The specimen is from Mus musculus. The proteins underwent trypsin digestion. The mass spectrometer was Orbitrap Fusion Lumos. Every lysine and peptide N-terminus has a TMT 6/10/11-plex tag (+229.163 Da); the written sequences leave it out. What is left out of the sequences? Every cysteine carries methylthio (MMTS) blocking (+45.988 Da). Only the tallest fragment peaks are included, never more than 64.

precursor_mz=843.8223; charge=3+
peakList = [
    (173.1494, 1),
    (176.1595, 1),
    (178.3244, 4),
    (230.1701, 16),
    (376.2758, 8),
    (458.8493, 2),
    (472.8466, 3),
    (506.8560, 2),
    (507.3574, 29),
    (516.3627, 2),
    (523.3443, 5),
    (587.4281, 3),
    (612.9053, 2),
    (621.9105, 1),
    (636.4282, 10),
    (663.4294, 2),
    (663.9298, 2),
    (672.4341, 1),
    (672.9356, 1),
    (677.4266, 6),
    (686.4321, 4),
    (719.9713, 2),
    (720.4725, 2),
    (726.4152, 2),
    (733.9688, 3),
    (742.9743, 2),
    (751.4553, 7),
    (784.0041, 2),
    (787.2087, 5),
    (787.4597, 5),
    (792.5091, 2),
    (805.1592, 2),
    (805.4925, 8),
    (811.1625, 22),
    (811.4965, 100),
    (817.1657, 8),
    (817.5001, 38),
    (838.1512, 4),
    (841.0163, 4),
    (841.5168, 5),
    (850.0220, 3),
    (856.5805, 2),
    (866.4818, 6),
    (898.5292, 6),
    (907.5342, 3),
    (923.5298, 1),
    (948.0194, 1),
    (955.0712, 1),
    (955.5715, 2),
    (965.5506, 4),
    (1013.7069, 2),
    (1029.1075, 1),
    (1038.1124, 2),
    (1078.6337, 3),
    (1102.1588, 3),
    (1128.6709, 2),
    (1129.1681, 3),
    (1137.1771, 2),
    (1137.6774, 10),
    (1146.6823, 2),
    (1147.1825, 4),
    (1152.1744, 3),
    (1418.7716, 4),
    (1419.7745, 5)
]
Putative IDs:
#1 KKS(+79.97)PNELVDDLFK | high
Mods: phosphorylation on S3
Theoretical neutral mass: 2528.4427 Da
Precursor mass error: +0.9 ppm
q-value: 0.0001
Source protein: NSFL1 cofactor p47 (Nsfl1c, Q9CZ44)
Organism: Mus musculus
Order taken from the database: P4-E6
Assignments: y1 +K = 376.2758 | y2 +F = 523.3443 | y3 +L = 636.4282 | y4 +D = 751.4553 | y5 +D = 866.4818 | y6 +V = 965.5506 | y7 +L = 1078.6337 | y10 +PNE = 1418.7716 | b1 +K = 587.4281 | b2(2+) +K = 472.8466 | b6(2+) = 726.4152 | b3-98 = 1013.7069 | b3-98(2+) = 507.3574 | b5-98(2+) = 612.9053 | b6-98(2+) = 677.4266 | b7-98(2+) = 733.9688 | b9-98(2+) = 841.0163 | b10-98(2+) = 898.5292 | b11-98(2+) = 955.0712 | parent-98(3+) = 811.1625 | parent-17(3+) = 838.1512 | cleaved tag = 230.1701 | b9-98(2+) 13C = 841.5168 | b11-98(2+) 13C = 955.5715 | y10 13C = 1419.7745